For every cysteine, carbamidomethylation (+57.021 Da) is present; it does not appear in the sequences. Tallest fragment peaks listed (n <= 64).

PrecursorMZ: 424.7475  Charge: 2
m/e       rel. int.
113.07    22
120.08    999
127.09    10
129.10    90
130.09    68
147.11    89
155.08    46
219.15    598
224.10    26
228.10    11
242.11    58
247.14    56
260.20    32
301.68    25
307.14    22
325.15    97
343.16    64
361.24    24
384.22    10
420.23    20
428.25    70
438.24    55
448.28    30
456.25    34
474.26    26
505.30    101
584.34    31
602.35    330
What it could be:
1) FVPGSTLK | near certain, 99%
PTMs: none
Error: +0.1 ppm
Matched intensity: 89%
Bonds covered: 6 of 7
Neutral mass: 847.480 Da
Annotated peaks: 120.08 is imm F; 127.09 is int(PG-CO); 129.10 is y1-H2O+; 130.09 is y1-NH3+; 147.11 is y1+; 155.08 is int(PG); 219.15 is a2+; 224.10 is int(PGS-H2O); 242.11 is int(PGS); 247.14 is b2+; 260.20 is y2+; 301.68 is y6++; 343.16 is int(PGST); 361.24 is y3+; 448.28 is y4+; 456.25 is int(PGSTL); 505.30 is y5+; 584.34 is y6-H2O+; 602.35 is y6+

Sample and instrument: Digestion was done with trypsin. Instrument of acquisition: Q Exactive.